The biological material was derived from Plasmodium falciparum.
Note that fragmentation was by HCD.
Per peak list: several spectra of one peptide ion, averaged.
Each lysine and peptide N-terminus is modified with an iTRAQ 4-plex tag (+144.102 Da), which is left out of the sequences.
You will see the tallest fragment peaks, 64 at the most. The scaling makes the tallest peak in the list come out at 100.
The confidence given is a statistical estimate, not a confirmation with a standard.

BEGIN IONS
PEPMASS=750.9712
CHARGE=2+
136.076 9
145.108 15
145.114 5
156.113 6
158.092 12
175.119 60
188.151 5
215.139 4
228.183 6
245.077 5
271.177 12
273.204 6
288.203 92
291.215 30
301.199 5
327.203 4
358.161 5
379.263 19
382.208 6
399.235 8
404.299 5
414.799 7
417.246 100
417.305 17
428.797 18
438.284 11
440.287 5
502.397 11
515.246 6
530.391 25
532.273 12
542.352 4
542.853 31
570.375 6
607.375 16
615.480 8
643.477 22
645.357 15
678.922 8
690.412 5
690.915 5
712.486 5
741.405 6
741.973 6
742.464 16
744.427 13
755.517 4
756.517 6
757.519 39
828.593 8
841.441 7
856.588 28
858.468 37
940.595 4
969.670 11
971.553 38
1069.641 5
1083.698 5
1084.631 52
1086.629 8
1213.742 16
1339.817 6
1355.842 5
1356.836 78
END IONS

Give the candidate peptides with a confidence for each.
KLINVIDELR 99%

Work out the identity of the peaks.
145.108 cleaved tag | 158.092 y1-NH3 | 175.119 y1 | 245.077 internal DE | 271.177 y2-NH3 | 288.203 y2 | 327.203 internal INV | 358.161 internal IDE | 399.235 y3-H2O | 417.246 y3 | 417.305 b1 | 428.797 b5++ | 440.287 internal LINV | 502.397 a2 | 515.246 y4-NH3 | 530.391 b2 | 532.273 y4 | 542.853 b7++ | 607.375 b8++ | 615.480 a3 | 643.477 b3 | 645.357 y5 | 741.973 prec-H2O++ | 742.464 prec-NH3++ | 744.427 y6 | 757.519 b4 | 828.593 a5 | 841.441 y7-NH3 | 856.588 b5 | 858.468 y7 | 969.670 b6 | 971.553 y8 | 1084.631 y9 | 1213.742 b8

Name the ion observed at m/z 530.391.
The peak at m/z 530.391 is assigned to b2, which represents the first 2 residues (KL), charge 1+.

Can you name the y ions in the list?
y1, y2, y3, y4, y5, y6, y7, y8 and y9.

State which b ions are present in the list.
b1, b2, b3, b4, b5, b6, b7 and b8.